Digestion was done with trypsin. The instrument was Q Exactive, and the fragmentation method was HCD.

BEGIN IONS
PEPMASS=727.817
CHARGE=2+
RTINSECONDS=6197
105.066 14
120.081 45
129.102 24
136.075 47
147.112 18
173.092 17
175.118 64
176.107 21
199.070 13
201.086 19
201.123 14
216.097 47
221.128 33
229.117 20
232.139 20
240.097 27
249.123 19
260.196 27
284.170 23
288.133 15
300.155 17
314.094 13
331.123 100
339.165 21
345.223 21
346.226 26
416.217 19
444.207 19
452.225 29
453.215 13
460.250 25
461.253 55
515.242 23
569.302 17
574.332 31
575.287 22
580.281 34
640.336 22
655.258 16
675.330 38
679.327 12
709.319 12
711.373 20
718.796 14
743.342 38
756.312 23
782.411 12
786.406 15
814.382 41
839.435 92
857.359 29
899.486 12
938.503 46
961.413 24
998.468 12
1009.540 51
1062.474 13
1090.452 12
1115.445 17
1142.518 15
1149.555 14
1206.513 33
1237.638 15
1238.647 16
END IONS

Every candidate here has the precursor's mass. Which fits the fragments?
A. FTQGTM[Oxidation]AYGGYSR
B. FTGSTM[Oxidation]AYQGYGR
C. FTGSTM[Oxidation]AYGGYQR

Selected: B, FTGSTM[Oxidation]AYQGYGR. Compare the matched b and y ions: 3 for A, 10 for B and 8 for C.

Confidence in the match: 99%
Assignments:
y1 175.118
imm(Y) 136.075
imm(F) 120.081
y7 814.382
y6 743.342
y5 580.281
y11 1206.513
a2 221.128
b8-H2O 857.359
y4 452.225
y8 961.413
y2 232.139
b2 249.123
y11-CH4SO 1142.518
b3-H2O 288.133
y9 1062.474
y9-CH4SO 998.468